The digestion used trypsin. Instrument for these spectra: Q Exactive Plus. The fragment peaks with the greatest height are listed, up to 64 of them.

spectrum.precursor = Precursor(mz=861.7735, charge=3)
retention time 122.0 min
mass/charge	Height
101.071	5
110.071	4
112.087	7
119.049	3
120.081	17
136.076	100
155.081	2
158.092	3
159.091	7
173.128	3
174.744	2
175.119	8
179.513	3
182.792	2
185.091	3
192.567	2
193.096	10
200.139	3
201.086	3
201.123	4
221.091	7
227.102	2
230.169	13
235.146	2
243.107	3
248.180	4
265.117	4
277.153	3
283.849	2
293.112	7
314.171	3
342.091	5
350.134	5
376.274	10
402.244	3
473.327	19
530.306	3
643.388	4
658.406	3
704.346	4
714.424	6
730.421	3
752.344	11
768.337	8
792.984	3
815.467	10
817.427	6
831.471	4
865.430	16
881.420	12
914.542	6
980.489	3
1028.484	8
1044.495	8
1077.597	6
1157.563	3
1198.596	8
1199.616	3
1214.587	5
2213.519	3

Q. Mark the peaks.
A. 175.12 = y1, 402.24 = y3, 530.31 = y4, 643.39 = y5, 714.42 = y6, 815.47 = y7, 914.54 = y8, 1077.60 = y9, 768.34 = b4, 881.42 = b5, 1044.50 = b6, 1157.56 = b7, 1214.59 = b8, 158.09 = y1-NH3, 704.35 = b4-CH4SO, 817.43 = b5-CH4SO, 980.49 = b6-CH4SO, 173.13 = int(VT-CO), 193.10 = int(GY-CO), 201.12 = int(VT), 221.09 = int(GY), 243.11 = int(QN), 265.12 = int(YE-CO), 277.15 = int(LY), 293.11 = int(YE), 350.13 = int(GYE), 101.07 = imm. Q, 112.09 = imm. R-NH3, 120.08 = imm. F, 136.08 = imm. Y, 230.17 = intact tag

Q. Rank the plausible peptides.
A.
  (tmt)-M(ox)DFELYLGYEYVTALQNLR, very strong

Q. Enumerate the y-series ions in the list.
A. y1, y3, y4, y5, y6, y7, y8 and y9.